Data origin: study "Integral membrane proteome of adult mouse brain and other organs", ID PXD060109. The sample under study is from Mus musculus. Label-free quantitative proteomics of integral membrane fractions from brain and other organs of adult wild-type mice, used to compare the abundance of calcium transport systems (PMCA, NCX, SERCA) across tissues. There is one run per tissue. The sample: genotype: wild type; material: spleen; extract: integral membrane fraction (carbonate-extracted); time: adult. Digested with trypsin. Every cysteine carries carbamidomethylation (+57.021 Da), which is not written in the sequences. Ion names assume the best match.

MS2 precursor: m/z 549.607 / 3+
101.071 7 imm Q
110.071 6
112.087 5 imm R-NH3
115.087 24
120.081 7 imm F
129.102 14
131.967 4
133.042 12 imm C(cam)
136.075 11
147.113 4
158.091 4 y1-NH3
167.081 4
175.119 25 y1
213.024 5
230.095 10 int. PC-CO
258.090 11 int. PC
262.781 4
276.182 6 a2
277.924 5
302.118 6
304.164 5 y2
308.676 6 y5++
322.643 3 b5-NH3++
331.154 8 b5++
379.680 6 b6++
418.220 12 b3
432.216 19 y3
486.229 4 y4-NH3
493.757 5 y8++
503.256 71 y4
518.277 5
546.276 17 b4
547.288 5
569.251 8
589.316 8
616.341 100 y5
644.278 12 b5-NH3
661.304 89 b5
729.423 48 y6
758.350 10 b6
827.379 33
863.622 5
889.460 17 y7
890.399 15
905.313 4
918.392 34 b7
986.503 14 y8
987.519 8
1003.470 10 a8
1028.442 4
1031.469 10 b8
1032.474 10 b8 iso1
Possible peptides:
1. RFNQDPCILAQER - 0.99
Modified residues: only the fixed ones; Chemical formula: C69H111N23O22S; Cleavages seen: 10 of 12; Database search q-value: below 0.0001; From protein: Isoform 2 of Butyrophilin-like protein 10 (Btnl10, Q9JK39-2); Precursor neutral mass: 1645.799 Da